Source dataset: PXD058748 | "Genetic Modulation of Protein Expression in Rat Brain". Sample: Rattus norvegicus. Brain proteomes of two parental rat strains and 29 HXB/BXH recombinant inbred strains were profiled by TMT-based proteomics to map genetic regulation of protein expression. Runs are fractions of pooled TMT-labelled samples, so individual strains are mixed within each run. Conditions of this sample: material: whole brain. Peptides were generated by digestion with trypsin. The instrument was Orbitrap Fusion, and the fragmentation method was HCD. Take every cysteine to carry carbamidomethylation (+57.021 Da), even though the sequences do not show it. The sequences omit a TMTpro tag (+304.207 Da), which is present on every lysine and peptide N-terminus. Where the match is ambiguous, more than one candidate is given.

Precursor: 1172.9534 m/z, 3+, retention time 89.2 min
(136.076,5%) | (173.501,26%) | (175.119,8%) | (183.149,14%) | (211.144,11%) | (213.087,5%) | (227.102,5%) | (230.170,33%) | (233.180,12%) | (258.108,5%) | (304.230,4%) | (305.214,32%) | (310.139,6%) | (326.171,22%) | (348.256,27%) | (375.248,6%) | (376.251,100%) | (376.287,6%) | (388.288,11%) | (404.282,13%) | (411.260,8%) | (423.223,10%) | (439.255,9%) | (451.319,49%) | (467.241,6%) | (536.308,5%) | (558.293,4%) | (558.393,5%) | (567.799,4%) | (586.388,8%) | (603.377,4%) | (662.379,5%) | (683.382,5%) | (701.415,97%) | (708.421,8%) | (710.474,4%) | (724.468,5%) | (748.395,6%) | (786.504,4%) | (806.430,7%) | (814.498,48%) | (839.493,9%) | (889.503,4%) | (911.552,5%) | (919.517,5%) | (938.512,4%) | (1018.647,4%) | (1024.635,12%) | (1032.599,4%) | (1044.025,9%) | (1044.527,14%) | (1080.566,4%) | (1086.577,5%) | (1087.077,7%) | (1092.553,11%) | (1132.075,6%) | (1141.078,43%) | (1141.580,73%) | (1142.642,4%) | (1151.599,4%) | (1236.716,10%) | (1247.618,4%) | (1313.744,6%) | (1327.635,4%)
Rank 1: APLDIPIPDPPPKDDEMETEQEK
Confidence: 0.99
Calculated monoisotopic mass: 3515.8527 Da
Mass error: -4.1 ppm
Intensity explained: 74%
Bond coverage: 13 of 22
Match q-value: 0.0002
Order taken from the database: P2-L3, P8-D9, P12-D15, E16-E18, T19-E20, Q21-E22
What each peak is: 183.149: int(PL-CO), 211.144: int(PL), 213.087: int(PD), 258.108: int(EQ), 305.214: cleaved tag, 310.139: int(PDP), 326.171: int(PLD), 348.256: a1+, 376.251: b1+, 423.223: int(PIPD), 439.255: int(PLDI), 451.319: y1+, 536.308: int(PLDIP), 558.393: a3+, 586.388: b3+, 701.415: b4+, 708.421: y3+, 724.468: int(PPPK), 786.504: a5+, 814.498: b5+, 839.493: int(PPPKD), 911.552: b6+, 938.512: y5+, 1024.635: b7+, 1044.025: y12++, 1044.527: y12++ isotope, 1092.553: y13++, 1132.075: y14-H2O++, 1141.078: y14++, 1141.580: y14++ isotope, 1236.716: b9+, 1327.635: y8+